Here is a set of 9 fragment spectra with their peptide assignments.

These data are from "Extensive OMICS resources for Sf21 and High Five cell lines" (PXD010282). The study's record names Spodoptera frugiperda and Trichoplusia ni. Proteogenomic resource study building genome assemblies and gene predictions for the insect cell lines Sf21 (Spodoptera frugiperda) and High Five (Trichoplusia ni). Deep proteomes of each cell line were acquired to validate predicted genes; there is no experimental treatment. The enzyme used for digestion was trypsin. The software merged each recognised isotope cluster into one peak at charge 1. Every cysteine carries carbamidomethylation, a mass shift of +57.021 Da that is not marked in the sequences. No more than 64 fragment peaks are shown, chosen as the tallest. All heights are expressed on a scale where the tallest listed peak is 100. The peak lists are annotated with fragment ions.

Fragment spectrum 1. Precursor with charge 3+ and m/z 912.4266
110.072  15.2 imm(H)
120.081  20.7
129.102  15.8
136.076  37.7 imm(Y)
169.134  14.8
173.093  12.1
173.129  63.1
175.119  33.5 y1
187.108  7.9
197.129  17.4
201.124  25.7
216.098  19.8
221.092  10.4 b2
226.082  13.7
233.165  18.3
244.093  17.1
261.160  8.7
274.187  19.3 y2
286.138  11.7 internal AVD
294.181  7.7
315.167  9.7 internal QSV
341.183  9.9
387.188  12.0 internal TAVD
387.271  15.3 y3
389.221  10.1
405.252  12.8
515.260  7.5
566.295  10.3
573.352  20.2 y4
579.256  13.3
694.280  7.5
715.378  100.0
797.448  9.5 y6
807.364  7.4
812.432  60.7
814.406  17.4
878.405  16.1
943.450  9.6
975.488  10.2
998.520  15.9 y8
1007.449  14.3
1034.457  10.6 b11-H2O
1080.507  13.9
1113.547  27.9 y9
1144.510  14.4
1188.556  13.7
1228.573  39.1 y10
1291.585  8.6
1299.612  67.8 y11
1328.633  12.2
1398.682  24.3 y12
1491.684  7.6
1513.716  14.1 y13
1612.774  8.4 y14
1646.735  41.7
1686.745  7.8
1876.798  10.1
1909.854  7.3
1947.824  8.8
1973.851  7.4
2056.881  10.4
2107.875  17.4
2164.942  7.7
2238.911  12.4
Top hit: YGSGSGQQSVTAVDVADDSNSHWLVR
Certainty: 0.99
Mods: none
Elemental formula: C115H175N35O43
Matched intensity: 34%

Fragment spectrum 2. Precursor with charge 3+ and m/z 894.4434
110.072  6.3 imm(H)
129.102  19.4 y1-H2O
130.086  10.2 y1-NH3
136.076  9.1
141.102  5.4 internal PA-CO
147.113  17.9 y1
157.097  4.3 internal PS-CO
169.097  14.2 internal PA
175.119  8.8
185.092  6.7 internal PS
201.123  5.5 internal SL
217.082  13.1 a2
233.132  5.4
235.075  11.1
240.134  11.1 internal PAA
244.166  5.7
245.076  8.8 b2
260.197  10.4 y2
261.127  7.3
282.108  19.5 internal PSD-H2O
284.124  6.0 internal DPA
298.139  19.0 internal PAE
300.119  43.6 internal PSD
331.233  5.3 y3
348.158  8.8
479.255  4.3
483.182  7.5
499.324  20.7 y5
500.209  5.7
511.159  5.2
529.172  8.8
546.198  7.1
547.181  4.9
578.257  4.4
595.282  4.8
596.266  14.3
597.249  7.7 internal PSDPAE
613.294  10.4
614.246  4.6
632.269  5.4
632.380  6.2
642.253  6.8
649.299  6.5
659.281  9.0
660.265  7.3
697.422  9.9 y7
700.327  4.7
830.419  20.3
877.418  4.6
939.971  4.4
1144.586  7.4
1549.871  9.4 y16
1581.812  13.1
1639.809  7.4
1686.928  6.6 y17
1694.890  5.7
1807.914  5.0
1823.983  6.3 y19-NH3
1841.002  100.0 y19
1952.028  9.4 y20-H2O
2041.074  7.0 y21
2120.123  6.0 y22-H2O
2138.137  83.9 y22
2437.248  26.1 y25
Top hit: DEPSDPAEPGHGSRPPSASLPTPAALK
Certainty: 0.90
Mods: none
Elemental formula: C115H181N33O41
Matched intensity: 67%

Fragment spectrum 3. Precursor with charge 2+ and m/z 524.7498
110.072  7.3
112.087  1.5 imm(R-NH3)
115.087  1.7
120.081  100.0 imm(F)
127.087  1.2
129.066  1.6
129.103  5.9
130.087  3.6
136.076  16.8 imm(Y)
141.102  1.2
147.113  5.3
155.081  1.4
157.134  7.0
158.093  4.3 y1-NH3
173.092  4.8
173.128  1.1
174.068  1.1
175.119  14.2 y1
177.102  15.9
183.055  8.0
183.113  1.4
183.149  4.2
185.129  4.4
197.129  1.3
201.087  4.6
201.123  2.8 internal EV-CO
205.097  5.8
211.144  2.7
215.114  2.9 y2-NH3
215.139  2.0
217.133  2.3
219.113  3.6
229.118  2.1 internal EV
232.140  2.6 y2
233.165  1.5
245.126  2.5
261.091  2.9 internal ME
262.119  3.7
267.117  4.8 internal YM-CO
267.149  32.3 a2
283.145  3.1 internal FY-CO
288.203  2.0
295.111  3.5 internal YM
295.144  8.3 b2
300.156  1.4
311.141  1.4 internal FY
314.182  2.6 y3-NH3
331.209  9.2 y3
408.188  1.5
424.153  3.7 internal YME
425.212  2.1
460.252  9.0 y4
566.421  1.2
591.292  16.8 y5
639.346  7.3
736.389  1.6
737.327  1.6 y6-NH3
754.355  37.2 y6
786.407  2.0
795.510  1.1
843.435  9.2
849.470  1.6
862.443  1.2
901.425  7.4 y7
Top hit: FFYMEVGR
Certainty: 0.99
Mods: none
Elemental formula: C50H69N11O12S
Matched intensity: 68%

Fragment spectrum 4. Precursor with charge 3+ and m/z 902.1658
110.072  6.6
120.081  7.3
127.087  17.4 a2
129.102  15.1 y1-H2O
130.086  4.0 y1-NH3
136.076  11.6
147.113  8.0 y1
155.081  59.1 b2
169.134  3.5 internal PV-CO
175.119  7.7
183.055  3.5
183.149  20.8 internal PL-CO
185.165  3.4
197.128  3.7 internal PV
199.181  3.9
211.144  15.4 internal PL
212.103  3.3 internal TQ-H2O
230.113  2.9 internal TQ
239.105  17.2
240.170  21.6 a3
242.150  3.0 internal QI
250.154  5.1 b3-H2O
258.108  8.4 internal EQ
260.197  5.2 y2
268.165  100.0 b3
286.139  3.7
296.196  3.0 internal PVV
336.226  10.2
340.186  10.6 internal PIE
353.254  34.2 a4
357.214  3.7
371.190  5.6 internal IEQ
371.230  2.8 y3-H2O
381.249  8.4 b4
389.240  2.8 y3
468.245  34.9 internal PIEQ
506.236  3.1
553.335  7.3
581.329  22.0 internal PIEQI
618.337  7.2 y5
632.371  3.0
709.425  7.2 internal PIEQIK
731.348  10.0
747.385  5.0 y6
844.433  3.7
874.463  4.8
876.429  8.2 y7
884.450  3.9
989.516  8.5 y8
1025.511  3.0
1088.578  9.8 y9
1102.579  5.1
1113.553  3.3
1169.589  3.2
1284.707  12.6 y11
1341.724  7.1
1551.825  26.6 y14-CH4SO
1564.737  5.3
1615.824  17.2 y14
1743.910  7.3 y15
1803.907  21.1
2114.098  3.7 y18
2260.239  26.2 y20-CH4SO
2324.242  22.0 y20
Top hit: GPLIPIEQIKPSM[Oxidation]PVVIEETQELK
Certainty: 0.99
Mods: oxidation on M13
Elemental formula: C122H206N28O38S
Matched intensity: 78%

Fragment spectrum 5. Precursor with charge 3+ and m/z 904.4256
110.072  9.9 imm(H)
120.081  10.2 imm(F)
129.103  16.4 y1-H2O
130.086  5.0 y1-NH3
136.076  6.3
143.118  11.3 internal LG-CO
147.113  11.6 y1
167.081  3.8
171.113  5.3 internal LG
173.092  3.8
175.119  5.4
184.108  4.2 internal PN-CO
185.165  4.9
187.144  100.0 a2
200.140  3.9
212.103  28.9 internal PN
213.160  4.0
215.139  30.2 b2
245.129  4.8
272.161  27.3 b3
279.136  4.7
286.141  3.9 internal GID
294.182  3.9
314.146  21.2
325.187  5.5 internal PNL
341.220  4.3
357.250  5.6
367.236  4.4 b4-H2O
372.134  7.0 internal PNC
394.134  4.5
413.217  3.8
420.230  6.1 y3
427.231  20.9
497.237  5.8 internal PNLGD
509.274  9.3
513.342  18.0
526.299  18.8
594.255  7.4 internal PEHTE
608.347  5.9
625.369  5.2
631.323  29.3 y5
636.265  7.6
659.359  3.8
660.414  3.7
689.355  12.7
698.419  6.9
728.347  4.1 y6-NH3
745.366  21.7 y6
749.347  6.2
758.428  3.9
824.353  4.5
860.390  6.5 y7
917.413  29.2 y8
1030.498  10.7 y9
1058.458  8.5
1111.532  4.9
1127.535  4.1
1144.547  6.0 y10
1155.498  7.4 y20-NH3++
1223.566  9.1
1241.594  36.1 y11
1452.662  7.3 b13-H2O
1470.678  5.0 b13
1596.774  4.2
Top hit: TLGIDEPEHTEFTPNLGDNPNCIK
Certainty: 0.90
Mods: only the fixed ones
Elemental formula: C116H179N31O42S
Matched intensity: 66%

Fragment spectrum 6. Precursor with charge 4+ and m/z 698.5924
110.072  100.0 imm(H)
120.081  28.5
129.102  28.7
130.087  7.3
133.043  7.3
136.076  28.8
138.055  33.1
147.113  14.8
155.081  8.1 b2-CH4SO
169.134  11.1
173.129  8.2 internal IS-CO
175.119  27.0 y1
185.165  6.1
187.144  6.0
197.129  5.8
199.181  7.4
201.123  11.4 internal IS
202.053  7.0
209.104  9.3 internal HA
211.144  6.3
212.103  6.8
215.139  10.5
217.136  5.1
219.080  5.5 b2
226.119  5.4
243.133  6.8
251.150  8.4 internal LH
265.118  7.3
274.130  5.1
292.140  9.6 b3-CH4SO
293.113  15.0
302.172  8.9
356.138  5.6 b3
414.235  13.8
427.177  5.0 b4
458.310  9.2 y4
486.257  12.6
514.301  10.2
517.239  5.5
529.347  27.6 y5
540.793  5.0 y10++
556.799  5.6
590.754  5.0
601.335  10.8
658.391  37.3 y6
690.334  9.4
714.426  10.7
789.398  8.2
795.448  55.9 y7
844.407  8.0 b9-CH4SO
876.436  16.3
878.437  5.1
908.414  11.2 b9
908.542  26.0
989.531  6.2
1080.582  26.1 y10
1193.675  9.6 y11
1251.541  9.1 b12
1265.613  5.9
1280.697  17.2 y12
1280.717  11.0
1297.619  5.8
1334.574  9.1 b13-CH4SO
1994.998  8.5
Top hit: AM[Oxidation]HATSVHGVEDM[Oxidation]ISLGDLHEAGILR
Certainty: 0.99
Mods: oxidation on M2 and oxidation on M13
Elemental formula: C117H191N35O40S2
Matched intensity: 49%

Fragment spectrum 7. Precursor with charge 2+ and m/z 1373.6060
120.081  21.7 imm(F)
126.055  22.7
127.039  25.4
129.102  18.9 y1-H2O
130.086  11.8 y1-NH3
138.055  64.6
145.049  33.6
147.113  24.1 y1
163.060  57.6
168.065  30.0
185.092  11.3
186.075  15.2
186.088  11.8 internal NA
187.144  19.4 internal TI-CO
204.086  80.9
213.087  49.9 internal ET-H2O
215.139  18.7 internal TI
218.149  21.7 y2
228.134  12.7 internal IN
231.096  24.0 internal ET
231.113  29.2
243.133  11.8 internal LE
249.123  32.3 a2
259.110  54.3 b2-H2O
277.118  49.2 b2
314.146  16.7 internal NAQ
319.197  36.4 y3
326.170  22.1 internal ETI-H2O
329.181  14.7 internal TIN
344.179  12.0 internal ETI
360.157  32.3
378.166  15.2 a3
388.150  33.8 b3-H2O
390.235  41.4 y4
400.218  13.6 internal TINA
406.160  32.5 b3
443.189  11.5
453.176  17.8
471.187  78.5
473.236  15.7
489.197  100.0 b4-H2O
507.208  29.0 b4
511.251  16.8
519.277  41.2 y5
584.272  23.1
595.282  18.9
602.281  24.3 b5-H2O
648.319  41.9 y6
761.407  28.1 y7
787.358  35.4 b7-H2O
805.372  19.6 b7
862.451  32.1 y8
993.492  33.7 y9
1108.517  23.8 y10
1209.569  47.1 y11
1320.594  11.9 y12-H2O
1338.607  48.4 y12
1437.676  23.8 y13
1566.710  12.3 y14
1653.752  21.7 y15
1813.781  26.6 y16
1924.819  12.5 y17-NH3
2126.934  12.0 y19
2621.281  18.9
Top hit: EFETINAQCSEVETDMTLEEATAK
Certainty: 0.99
Mods: only the fixed ones
Elemental formula: C113H180N28O47S2
Matched intensity: 67%

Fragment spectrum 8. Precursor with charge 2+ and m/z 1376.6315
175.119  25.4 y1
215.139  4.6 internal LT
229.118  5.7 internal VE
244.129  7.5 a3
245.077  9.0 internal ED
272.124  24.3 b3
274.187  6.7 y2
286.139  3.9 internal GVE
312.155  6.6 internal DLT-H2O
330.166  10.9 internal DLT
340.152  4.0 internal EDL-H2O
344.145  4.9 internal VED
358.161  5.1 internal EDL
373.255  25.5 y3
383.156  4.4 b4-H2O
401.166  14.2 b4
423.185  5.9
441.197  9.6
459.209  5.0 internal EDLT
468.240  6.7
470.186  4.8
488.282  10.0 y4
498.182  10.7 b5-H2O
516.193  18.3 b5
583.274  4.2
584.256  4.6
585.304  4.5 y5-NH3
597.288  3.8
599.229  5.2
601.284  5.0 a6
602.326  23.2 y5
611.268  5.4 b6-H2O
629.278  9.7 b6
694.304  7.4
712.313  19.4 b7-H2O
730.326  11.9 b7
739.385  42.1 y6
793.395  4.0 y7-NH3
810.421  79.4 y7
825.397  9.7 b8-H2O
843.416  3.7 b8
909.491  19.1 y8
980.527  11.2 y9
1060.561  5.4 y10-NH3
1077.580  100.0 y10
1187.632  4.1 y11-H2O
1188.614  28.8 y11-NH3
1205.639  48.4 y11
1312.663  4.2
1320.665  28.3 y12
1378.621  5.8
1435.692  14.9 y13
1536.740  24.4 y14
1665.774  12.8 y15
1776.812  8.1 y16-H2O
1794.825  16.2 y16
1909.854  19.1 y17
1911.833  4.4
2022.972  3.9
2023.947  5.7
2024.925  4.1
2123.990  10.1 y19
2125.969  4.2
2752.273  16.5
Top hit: DGVEDLTLDEETDDQPAVAHNDVVR
Certainty: 0.99
Mods: none
Elemental formula: C113H178N32O48
Matched intensity: 88%

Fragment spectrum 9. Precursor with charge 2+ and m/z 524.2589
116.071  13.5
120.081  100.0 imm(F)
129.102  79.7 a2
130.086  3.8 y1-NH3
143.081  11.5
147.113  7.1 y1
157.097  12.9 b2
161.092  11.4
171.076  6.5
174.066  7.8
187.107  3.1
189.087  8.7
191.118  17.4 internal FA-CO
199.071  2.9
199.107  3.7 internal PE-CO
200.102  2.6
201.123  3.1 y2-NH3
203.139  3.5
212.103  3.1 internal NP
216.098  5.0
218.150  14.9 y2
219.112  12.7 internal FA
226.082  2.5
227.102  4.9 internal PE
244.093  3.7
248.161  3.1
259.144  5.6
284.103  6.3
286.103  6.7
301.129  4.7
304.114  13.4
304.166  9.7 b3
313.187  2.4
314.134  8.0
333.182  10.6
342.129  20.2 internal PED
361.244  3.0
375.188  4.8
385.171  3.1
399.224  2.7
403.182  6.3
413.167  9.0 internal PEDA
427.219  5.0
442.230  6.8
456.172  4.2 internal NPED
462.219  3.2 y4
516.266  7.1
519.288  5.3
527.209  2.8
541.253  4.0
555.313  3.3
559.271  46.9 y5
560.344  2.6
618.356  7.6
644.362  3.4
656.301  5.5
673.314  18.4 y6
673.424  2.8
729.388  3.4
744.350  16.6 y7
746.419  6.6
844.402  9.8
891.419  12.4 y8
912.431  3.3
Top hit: GVFANPEDAK
Certainty: 0.99
Mods: none
Elemental formula: C46H70N12O16
Matched intensity: 62%